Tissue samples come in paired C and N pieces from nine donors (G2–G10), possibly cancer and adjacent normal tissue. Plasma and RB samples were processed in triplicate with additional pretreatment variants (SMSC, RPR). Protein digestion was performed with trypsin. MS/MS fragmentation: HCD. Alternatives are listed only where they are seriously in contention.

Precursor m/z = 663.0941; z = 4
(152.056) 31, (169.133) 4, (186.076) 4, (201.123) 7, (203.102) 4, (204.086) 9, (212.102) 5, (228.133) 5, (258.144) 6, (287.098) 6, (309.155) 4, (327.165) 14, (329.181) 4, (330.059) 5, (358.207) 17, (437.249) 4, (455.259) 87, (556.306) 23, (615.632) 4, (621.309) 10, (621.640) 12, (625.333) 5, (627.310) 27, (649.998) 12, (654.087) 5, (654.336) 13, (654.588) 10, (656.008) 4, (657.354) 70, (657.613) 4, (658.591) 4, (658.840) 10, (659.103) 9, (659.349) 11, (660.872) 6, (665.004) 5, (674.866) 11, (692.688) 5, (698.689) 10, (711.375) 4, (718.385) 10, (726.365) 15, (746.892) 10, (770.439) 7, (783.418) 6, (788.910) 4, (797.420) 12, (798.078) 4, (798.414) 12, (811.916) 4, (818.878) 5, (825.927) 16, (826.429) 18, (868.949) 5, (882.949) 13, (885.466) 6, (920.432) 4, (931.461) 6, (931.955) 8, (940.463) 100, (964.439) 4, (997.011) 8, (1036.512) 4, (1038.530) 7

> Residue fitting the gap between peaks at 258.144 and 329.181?
Taking the difference yields 71.037, in agreement with alanine (A), residue mass 71.037.

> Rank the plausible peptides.
SGIARPEEGRPVVSGTGNDITTPPNK (99%)

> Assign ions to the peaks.
203.10: int(TT)
212.10: int(PN)
228.13: y4²⁺
258.14: b3
287.10: int(GND)
309.16: int(PPN)
329.18: b4
358.21: y3
437.25: y4-H2O
455.26: y4
556.31: y5
625.33: b12²⁺
627.31: b19³⁺
657.35: y6
658.59: p-H2O⁴⁺
658.84: p-NH3⁴⁺
665.00: b20³⁺
674.87: b13²⁺
698.69: b21³⁺
711.38: b7
718.39: b14²⁺
746.89: b15²⁺
770.44: y7
788.91: b16-NH3²⁺
797.42: b16²⁺
798.08: y23³⁺
825.93: b17²⁺
826.43: b17²⁺ iso1
882.95: b18²⁺
885.47: y8
931.46: b19-H2O²⁺
931.96: b19-NH3²⁺
940.46: b19²⁺
997.01: b20²⁺
1036.51: b10-NH3